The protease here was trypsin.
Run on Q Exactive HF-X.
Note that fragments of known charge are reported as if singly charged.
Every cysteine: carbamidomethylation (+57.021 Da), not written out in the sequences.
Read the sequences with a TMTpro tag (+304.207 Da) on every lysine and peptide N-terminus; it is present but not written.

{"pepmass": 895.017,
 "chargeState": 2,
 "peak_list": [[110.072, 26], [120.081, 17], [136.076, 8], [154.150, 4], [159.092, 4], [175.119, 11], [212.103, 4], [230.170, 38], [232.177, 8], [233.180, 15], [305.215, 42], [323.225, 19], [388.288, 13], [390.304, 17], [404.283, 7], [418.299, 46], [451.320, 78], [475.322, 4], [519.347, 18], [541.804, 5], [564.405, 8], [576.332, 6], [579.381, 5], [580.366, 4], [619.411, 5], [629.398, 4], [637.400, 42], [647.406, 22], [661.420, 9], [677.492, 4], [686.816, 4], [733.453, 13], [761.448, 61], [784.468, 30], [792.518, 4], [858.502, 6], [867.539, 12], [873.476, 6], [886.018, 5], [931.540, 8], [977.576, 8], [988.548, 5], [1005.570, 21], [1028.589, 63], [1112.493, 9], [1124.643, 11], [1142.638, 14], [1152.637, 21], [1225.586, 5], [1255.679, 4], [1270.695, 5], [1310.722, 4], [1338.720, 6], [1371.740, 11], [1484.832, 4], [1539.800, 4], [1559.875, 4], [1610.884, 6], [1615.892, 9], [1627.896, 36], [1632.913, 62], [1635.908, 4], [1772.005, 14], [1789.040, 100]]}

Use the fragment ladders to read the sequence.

The neutral mass calculated from the precursor m/z 895.017 and charge 2+ is 1788.019 Da.

Reading the y ions from the C-terminus, with water plus a proton (19.018) as the start:
y1 451.320: +432.302 = K(+304.21)
y2 637.400: +186.080 = W
y3 784.468: +147.068 = F
y4 931.540: +147.072 = F
y5 1028.589: +97.049 = P
y6 1142.638: +114.049 = N
y7 1270.695: +128.057 = Q
y8 1371.740: +101.045 = T
Step from the last y ion to MH+: 417.29 = L/I with the terminal +304.21

Series: b; read from: N-terminus; start: a proton (1.007):
b1 418.299: +417.292 = L/I with the terminal +304.21
b2 519.347: +101.048 = T
b3 647.406: +128.059 = Q
b4 761.448: +114.042 = N
b5 858.502: +97.054 = P
b6 1005.570: +147.068 = F
b7 1152.637: +147.067 = F
b8 1338.720: +186.083 = W
Subtracting water and the last b ion from MH+: 432.30 = K(+304.21)

Answer: the peptide is LTQNPFFWK, with calculated mass 1788.022 Da. Caveat: nothing in these steps tells L from I.

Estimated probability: 99%
Assigned peaks: 120.081 is Imm-F | 159.092 is Imm-W | 212.103 is internal NP | 305.215 is cleaved tag | 390.304 is a1 | 418.299 is b1 | 451.320 is y1 | 519.347 is b2 | 619.411 is a3 | 629.398 is b3-H2O | 637.400 is y2 | 647.406 is b3 | 733.453 is a4 | 761.448 is b4 | 784.468 is y3 | 858.502 is b5 | 886.018 is prec-H2O++ | 931.540 is y4 | 977.576 is a6 | 988.548 is b6-NH3 | 1005.570 is b6 | 1028.589 is y5 | 1124.643 is a7 | 1142.638 is y6 | 1152.637 is b7 | 1270.695 is y7 | 1310.722 is a8 | 1338.720 is b8 | 1371.740 is y8 | 1789.040 is prec